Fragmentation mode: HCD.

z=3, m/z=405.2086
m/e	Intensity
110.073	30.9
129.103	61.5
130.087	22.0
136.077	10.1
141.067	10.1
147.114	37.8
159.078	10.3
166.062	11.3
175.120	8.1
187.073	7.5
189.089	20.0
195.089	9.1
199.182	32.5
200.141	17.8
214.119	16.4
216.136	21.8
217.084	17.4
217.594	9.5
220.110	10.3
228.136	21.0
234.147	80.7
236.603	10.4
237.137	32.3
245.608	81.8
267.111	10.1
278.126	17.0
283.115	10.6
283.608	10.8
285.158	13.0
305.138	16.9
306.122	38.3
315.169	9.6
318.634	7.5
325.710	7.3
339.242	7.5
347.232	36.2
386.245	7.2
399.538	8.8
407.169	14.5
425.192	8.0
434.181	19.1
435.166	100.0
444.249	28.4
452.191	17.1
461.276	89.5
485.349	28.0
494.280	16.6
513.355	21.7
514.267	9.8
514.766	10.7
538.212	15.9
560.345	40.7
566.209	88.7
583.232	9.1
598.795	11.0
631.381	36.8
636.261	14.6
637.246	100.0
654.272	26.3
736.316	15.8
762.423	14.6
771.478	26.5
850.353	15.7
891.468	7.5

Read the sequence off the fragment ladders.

Precursor: m/z 405.2086; charge: 3+; neutral mass: 1212.604 Da.

y series | from C-terminus | start H2O + H+ (19.018):
y1 147.114: +128.096 = K
y2 234.147: +87.033 = S
y3 347.232: +113.085 = L/I
y4 461.276: +114.044 = N
y5 560.345: +99.069 = V
y6 631.381: +71.036 = A
y7 762.423: +131.042 = M
y8 891.468: +129.045 = E
From the final y ion to the whole peptide (MH+): 322.14 = a gap (residues unknown)

b series (read from the N-terminus; start 1.007, a proton):
b? 452.191: +451.184 = a gap (residues unknown)
b? 583.232: +131.041 = M
b? 654.272: +71.040 = A

Putting the steps together: [322.14]EMAVNLSK. This is not a full sequence. Mass does not tell L from I, so L stands for either.

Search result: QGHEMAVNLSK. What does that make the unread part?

Gap 322.14 -> QGH (322.139)
Calculated mass 1212.592 Da; observed 1212.604 Da.

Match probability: 0.99
Assignments: 147.114 is y1; 234.147 is y2; 347.232 is y3; 461.276 is y4; 560.345 is y5; 631.381 is y6; 762.423 is y7; 891.468 is y8; 514.766 is y9 2+; 452.191 is b4; 583.232 is b5; 654.272 is b6; 129.103 is y1-H2O; 130.087 is y1-NH3; 216.136 is y2-H2O; 444.249 is y4-NH3; 305.138 is b3-H2O; 306.122 is b3-NH3; 434.181 is b4-H2O; 435.166 is b4-NH3; 217.594 is b4-H2O 2+; 566.209 is b5-NH3; 283.115 is b5-H2O 2+; 283.608 is b5-NH3 2+; 636.261 is b6-H2O; 637.246 is b6-NH3; 318.634 is b6-H2O 2+; 736.316 is b7-NH3; 850.353 is b8-NH3; 425.192 is b8-H2O 2+; 195.089 is internal GH; 200.141 is internal NL-CO; 214.119 is internal VN; 228.136 is internal NL; 267.111 is internal HE; 285.158 is internal AVN; 315.169 is internal NLS; 110.073 is imm H